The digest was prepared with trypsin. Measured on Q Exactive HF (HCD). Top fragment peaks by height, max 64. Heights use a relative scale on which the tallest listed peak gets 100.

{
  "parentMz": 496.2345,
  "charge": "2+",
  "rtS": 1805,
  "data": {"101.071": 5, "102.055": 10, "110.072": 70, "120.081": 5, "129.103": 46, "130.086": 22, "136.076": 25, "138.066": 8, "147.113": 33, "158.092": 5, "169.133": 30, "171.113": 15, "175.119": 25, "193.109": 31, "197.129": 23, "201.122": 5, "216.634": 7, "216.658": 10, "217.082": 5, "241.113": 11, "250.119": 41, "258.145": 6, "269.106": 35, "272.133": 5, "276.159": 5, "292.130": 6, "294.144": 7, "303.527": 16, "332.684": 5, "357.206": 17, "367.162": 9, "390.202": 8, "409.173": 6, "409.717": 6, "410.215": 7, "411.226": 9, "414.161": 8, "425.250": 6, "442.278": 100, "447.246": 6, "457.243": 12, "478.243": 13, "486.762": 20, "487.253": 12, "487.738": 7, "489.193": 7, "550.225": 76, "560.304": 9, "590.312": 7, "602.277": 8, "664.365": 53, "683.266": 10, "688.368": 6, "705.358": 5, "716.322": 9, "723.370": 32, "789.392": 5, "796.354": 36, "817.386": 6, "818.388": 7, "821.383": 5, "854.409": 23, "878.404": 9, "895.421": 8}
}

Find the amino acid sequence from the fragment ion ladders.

In neutral form, the 2+ precursor at m/z 496.2345 has a mass of 990.454 Da.

y ladder (C-terminus first), start = water + proton (19.018):
y1 147.113: +128.095 = K
y2 276.159: +129.046 = E
y3 390.202: +114.043 = N
y5 560.304: +170.102 = maybe A + V, or G + L/I; order not shown
y6 723.370: +163.066 = Y
y7 854.409: +131.039 = M
Gap from the last y ion to MH+: 137.05 = H

Reading the b ions from the N-terminus, with a proton (1.007) as the start:
b2 269.106: +268.099 = maybe H + M; order not shown
b4 489.193: +220.087 = maybe G + Y; order not shown
b5 602.277: +113.084 = L/I
b6 716.322: +114.045 = N
Last b -> MH+ - H2O (whole peptide): 257.13 = maybe A + W, or E + K, or R + T; order not shown

From b 489.193, y 560.304 and the neutral mass: 57.03 = G

Matched to HMYGLNEK, 990.459 Da calc. Note that the steps do not separate L from I.

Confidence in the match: 90%
Interpreted peaks: 110.072 imm. H, 129.103 y(1)-H2O, 269.106 b(2), 147.113 y(1), 723.370 y(6), 136.076 imm. Y, 854.409 y(7), 130.086 y(1)-NH3, 241.113 a(2), 102.055 imm. E, 560.304 y(5), 716.322 b(6), 414.161 b(3)-H2O, 602.277 b(5), 390.202 y(3), 489.193 b(4), 258.145 y(2)-H2O, 276.159 y(2), 705.358 y(6)-H2O